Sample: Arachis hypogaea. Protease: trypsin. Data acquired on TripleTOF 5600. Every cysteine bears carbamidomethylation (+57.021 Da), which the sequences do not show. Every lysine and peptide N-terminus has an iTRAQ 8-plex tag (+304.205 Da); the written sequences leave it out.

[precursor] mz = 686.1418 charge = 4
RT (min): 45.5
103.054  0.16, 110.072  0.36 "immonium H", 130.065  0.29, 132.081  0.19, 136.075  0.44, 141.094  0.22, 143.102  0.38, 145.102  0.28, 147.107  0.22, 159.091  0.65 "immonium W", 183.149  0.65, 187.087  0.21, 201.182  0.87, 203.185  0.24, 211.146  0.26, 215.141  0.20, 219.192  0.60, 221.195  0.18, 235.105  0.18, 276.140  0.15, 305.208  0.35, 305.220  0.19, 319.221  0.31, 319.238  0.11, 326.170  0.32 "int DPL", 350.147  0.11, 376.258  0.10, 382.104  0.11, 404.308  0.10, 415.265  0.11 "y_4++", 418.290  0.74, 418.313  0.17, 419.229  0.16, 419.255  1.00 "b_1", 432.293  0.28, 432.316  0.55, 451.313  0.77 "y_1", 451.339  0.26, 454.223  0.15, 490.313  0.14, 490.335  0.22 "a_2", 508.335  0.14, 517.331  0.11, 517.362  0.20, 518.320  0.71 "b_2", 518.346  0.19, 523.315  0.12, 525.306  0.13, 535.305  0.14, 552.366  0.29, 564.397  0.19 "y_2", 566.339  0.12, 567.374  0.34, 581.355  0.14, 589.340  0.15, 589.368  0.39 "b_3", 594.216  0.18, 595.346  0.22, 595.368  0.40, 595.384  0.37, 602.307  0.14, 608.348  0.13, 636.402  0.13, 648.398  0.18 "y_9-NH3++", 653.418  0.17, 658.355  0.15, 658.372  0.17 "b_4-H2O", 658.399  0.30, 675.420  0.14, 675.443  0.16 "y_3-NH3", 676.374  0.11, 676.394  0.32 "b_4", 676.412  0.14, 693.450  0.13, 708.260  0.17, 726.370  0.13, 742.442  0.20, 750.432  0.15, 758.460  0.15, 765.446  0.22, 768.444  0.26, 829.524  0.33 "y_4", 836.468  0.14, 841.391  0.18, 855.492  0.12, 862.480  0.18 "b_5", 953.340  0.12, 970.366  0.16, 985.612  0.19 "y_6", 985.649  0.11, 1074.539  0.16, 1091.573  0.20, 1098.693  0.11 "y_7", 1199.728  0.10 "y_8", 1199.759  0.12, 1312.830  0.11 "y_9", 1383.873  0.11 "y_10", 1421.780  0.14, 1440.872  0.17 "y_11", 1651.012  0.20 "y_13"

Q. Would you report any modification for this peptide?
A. No, there is none to report.

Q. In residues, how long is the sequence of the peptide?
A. Residue count: 20.

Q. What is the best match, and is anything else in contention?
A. NVASWNDPLGALTIGVHQLK [99%]

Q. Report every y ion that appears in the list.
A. y1, y2, y4, y6, y7, y8, y9, y10, y11 and y13.

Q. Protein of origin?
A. CBM20 domain-containing protein (Ahy_B09g099418, A0A444XTP1), residues 574 to 593; number of other genes with the same peptide: 1.

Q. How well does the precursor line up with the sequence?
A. The calculated m/z comes out at 686.1444, for an error of -3.8 ppm.

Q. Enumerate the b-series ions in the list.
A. b1, b2, b3, b4 and b5.